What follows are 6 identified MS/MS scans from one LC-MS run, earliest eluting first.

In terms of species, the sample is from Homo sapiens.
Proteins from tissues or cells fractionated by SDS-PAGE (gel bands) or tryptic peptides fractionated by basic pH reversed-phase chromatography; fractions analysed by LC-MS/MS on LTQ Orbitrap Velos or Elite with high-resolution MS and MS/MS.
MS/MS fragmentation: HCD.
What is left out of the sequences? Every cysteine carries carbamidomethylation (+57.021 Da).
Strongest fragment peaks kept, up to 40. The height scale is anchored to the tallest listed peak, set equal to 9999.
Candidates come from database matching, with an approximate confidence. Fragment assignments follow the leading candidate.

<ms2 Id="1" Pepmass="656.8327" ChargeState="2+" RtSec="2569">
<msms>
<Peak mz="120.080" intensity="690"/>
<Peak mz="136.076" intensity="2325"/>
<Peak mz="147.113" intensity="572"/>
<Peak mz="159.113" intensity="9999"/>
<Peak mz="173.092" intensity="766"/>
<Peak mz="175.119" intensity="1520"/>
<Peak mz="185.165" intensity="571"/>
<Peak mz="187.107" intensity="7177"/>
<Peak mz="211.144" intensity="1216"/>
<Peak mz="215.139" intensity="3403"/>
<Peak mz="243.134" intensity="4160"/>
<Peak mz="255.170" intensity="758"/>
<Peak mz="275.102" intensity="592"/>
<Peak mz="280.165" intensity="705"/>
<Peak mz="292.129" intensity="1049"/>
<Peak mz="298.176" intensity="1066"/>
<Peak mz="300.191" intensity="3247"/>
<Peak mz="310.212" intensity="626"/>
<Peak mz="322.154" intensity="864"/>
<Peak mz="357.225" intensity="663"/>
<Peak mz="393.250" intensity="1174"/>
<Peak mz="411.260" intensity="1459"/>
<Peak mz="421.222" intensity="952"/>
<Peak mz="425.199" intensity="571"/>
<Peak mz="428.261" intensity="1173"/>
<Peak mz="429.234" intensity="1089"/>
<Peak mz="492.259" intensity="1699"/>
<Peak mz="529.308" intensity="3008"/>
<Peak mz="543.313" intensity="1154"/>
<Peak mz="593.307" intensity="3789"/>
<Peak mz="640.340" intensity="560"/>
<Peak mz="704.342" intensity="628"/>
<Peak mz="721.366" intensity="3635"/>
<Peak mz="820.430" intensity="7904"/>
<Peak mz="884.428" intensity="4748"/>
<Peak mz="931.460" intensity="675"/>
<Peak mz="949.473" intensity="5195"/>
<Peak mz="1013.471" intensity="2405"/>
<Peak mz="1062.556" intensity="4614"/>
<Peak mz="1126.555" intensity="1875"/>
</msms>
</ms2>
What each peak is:
ion	m/z
y1	175.119
y2	322.154
y3	421.222
y4	492.259
y5	593.307
y6	721.366
y7	884.428
y8	1013.471
y9	1126.555
b2	187.107
b3	300.191
b4	429.234
y3-CH4SO	357.225
y4-CH4SO	428.261
y5-CH4SO	529.308
y6-NH3	704.342
y7-CH4SO	820.430
y8-CH4SO	949.473
y9-CH4SO	1062.556
a2	159.113
int(TA)	173.092
int(LE-CO)	215.139
int(LE)	243.134
int(YQ)	292.129
immonium Y	136.076
Match: SVLEYQTAVM[Oxidation]R
Reliability: firm

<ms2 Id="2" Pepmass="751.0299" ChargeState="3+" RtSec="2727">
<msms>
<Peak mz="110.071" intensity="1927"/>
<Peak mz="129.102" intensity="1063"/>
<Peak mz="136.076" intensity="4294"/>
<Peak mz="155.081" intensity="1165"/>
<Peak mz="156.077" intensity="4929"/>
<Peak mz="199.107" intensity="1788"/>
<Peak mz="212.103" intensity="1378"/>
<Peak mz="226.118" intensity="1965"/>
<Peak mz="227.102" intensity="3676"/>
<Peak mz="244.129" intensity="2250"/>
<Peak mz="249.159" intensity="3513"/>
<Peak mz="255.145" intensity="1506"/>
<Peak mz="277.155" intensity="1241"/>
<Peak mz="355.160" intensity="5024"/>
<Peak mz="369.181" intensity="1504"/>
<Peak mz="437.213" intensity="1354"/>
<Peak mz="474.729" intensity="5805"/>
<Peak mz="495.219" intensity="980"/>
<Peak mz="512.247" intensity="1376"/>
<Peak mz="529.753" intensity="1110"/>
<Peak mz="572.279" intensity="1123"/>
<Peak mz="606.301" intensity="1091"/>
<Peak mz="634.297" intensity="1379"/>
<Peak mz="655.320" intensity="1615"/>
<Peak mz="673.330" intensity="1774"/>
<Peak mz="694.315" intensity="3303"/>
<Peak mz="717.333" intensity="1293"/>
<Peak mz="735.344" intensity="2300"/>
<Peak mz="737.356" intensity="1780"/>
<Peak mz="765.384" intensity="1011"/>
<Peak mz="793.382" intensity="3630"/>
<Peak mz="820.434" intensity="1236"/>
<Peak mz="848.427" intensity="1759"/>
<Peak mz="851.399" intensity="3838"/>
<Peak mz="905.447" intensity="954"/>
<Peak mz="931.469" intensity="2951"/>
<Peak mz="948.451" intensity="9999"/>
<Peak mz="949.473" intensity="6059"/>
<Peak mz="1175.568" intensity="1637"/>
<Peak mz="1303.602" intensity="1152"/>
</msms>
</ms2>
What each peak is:
ion	m/z
y1	156.077
y2	255.145
y4	512.247
y6	737.356
y6++	369.181
y8	851.399
y9	948.451
y9++	474.729
b2	277.155
b5	634.297
b6	735.344
b7	848.427
b8	949.473
b10	1175.568
y4-NH3	495.219
y10-H2O++	529.753
b6-H2O	717.333
b8-H2O	931.469
a2	249.159
a5	606.301
a7	820.434
int(PG)	155.081
int(TP)	199.107
int(PGG)	212.103
int(QP)	226.118
int(PE)	227.102
int(PEQ)	355.160
int(PGGPQ)	437.213
immonium H	110.071
immonium Y	136.076
Match: YLYGHTLTPEQPGGPQQEVH
Reliability: firm

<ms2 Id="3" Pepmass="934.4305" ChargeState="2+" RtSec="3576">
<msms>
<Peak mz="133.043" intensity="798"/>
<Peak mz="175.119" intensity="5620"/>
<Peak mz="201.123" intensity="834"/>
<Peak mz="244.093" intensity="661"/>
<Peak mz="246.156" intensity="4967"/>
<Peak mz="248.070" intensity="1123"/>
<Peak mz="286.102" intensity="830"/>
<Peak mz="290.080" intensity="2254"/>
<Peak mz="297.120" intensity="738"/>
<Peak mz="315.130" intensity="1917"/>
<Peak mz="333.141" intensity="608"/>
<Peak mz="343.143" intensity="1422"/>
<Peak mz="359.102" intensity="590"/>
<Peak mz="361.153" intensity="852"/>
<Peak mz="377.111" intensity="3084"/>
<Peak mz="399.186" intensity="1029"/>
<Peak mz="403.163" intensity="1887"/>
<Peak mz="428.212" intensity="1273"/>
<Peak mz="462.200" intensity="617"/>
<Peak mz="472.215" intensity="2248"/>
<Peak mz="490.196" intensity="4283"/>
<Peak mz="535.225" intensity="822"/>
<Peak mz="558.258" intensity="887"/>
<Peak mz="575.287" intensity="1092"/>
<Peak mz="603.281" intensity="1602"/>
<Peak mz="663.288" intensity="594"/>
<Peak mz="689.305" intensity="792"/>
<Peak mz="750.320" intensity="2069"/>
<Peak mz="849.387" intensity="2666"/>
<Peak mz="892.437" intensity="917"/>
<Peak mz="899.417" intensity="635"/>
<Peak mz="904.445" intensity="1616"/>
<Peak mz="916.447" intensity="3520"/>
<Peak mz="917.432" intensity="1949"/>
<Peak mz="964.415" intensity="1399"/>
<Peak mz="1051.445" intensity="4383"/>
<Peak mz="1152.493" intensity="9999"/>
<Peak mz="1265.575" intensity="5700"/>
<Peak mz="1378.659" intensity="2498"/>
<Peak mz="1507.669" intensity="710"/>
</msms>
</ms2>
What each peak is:
ion	m/z
y1	175.119
y4	535.225
y5	663.288
y6	750.320
y7	849.387
y8	964.415
y9	1051.445
y10	1152.493
y11	1265.575
y12	1378.659
b2	201.123
b3	361.153
b4	490.196
b5	603.281
b8	904.445
b3-H2O	343.143
a4	462.200
a5	575.287
int(SC)	248.070
int(CE)	290.080
int(SCE-H2O)	359.102
int(SCE)	377.111
int(CEL)	403.163
immonium C(cam)	133.043
Match: ISCELLTSDVSQMNDR
Reliability: firm

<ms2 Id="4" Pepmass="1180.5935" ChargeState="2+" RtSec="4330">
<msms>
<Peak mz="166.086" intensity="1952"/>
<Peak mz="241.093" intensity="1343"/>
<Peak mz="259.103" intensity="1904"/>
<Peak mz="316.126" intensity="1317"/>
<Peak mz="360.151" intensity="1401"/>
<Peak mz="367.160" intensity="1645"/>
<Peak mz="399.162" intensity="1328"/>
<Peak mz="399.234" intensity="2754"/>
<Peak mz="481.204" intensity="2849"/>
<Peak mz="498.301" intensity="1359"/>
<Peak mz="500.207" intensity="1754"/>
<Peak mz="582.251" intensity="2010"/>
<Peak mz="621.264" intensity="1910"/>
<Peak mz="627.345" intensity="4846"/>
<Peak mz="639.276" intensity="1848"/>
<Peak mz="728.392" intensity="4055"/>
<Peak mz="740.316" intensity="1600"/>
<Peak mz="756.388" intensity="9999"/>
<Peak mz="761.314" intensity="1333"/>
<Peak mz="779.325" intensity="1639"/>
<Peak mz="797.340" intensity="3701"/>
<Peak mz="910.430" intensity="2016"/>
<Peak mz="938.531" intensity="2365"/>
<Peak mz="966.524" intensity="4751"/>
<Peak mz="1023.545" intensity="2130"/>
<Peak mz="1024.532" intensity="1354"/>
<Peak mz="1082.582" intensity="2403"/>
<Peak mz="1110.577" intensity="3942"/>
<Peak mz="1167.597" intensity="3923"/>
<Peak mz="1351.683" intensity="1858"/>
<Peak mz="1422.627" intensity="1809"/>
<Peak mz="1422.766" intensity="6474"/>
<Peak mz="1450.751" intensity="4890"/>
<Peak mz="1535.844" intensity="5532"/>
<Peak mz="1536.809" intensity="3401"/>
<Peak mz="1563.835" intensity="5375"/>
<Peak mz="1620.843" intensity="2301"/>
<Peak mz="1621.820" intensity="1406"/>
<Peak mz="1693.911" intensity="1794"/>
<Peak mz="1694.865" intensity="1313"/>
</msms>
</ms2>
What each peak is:
ion	m/z
y1	166.086
y4	367.160
y6	481.204
y7	582.251
y8	639.276
y9	740.316
y10	797.340
y11	910.430
b3	399.234
b4	498.301
b5	627.345
b6	756.388
b8	966.524
b9	1023.545
b10	1110.577
b11	1167.597
b13	1351.683
b14	1450.751
b15	1563.835
b16	1620.843
y8-H2O	621.264
y10-H2O	779.325
a6	728.392
a8	938.531
a10	1082.582
a15	1535.844
int(GGSG)	259.103
Match: RLEVEEPLGSGPSVLGTGTGGSGGF
Reliability: firm

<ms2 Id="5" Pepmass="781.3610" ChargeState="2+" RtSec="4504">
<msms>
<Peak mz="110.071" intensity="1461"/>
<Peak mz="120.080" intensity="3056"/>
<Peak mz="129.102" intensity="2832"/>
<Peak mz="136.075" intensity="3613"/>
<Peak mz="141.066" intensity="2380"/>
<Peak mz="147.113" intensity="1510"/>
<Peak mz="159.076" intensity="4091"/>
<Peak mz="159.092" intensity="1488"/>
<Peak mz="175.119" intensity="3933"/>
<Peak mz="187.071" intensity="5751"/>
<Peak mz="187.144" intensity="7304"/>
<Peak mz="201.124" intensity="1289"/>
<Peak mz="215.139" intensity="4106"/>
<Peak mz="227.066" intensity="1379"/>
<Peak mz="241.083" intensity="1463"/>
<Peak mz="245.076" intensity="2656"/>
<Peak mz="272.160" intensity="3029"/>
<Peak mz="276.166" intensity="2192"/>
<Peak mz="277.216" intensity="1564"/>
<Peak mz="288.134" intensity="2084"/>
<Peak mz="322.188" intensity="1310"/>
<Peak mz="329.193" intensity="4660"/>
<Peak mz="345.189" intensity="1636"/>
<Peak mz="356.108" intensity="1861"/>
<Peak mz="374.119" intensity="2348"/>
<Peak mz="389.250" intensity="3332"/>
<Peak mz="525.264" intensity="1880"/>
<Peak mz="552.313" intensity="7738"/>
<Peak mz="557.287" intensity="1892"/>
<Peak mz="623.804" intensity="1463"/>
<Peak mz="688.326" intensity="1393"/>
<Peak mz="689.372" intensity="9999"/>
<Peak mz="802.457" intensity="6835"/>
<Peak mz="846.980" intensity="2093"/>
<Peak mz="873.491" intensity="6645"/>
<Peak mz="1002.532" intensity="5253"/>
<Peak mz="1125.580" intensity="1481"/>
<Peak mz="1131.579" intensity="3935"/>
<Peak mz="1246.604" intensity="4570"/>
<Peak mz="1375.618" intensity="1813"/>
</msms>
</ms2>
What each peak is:
ion	m/z
y1	175.119
y2	276.166
y3	389.250
y4	552.313
y5	689.372
y6	802.457
y7	873.491
y8	1002.532
y9	1131.579
y10	1246.604
y10++	623.804
y11++	688.326
b2	187.071
y9-H2O++	557.287
a2	159.076
int(LT-CO)	187.144
int(LT)	215.139
int(ED-H2O)	227.066
int(ED)	245.076
int(ALH)	322.188
int(EED-H2O)	356.108
int(EED)	374.119
immonium H	110.071
immonium Y	136.075
Match: GEEDEEALHYLTR
Reliability: firm

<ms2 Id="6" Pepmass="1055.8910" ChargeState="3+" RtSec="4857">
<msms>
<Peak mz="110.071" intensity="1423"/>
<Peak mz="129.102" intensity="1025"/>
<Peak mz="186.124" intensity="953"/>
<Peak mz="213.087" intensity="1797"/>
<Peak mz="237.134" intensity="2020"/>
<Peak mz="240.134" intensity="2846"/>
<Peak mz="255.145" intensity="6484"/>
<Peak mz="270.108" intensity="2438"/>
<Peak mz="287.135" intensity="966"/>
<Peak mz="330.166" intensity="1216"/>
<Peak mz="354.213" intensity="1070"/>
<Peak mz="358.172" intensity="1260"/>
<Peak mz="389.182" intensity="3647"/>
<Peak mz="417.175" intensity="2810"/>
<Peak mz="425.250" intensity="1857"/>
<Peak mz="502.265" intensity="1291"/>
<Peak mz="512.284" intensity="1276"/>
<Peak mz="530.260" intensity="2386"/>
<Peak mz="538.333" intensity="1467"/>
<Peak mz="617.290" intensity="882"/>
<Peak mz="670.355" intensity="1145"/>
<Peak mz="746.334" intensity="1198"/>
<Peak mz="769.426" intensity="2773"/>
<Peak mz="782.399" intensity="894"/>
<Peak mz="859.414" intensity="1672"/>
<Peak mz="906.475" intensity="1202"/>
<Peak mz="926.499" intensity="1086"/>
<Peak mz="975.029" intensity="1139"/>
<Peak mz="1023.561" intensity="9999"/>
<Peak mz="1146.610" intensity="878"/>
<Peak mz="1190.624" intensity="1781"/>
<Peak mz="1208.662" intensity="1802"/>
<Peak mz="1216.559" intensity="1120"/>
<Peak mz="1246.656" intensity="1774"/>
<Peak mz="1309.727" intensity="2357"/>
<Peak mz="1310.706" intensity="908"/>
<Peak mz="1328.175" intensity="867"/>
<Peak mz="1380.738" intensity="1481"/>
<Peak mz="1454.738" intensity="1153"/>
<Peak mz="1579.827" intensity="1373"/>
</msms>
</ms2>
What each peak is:
ion	m/z
y2	255.145
y3	354.213
y4	425.250
y5	538.333
y8	926.499
y9	1023.561
y9++	512.284
y11	1208.662
y12	1309.727
y13	1380.738
y18++	975.029
y21++	1146.610
y23++	1246.656
y27++	1454.738
y2-H2O	237.134
b3-H2O	240.134
int(GK)	186.124
int(PD)	213.087
int(PDG)	270.108
int(LSE)	330.166
int(TQQ)	358.172
int(PQY)	389.182
int(PDGF)	417.175
int(PQYI)	502.265
int(PDGFL)	530.260
int(PDGFLS)	617.290
int(PPQYIA)	670.355
immonium H	110.071
Match: ASVPDGFLSELTQQLAQATGKPPQYIAVHV
Reliability: good